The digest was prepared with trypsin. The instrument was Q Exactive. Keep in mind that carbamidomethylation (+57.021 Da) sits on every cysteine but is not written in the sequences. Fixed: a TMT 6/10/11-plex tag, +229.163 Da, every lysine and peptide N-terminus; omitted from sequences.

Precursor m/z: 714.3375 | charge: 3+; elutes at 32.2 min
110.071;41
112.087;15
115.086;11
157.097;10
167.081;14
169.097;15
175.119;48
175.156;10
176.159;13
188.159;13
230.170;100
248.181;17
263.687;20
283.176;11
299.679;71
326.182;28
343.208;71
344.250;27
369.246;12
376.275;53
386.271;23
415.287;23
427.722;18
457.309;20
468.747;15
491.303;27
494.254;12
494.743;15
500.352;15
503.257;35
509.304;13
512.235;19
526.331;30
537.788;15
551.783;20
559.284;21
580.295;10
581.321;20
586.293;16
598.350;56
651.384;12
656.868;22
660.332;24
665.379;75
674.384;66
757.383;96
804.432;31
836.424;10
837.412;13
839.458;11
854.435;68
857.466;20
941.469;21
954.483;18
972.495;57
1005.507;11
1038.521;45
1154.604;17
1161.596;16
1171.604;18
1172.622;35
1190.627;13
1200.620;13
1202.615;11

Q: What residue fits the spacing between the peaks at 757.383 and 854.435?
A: Subtraction gives 97.052, which matches the residue mass of proline (P) (97.053).

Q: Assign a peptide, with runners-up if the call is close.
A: RPDHSGGS(ph)PSPPTSEPAR
Confidence: 0.95

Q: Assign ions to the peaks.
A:
230.170 cleaved tag
757.383 y7+
343.208 y3+
299.679 b3++
854.435 y8+
598.350 b3+
175.119 y1+
1038.521 y10+
110.071 H immonium
503.257 b8-H3PO4++
804.432 b5-H2O+
326.182 y3-NH3+
660.332 y6+
386.271 b1+
941.469 y9+
559.284 y5+
581.321 b3-NH3+
551.783 b9-H3PO4++
512.235 PPTSE internal
427.722 y8++
468.747 b7++
112.087 R-NH3 immonium
169.097 PA internal
837.412 y8-NH3+
1005.507 b8-H3PO4+
836.424 y8-H2O+

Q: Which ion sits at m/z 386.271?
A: That's b1+ at m/z 386.271, in other words the first residue (R), charge 1+.

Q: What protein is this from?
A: Smad nuclear-interacting protein 1 (SNIP1, Q8TAD8), residues 45 to 62.